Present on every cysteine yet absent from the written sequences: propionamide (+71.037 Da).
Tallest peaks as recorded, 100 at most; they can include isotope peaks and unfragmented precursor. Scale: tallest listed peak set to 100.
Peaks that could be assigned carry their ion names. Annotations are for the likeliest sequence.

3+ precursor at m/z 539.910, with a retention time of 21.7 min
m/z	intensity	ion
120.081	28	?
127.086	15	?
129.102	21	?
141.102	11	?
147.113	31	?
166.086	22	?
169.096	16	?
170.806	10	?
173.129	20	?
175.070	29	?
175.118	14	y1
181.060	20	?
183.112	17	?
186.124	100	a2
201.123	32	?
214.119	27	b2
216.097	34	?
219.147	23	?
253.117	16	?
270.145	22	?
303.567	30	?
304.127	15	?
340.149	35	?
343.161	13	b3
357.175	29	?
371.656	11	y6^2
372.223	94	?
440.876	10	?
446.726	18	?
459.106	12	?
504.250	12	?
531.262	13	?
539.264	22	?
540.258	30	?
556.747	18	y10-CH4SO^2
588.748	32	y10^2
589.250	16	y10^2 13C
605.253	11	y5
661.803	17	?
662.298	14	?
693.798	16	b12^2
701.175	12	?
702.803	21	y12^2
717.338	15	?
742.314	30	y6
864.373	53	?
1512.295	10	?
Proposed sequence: NVEVTM[Oxidation]SVHDEEGR
Reliability: 99%
Modifications: oxidation on M6
Calculated monoisotopic mass: 1616.7100 Da
Intensity explained: 28%
Backbone bonds with an ion: 7 of 13
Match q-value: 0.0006
Organism: Bos taurus
Order taken from the database: N1-V2, T5-V8, D10-E12

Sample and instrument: Sample organism: Bos taurus. Sample details: strain: German Holstein; material: kidney cortex and medulla; medium: total mixed ration, 15% crude protein. Protease for the digest: trypsin. MS/MS acquired on Q Exactive HF.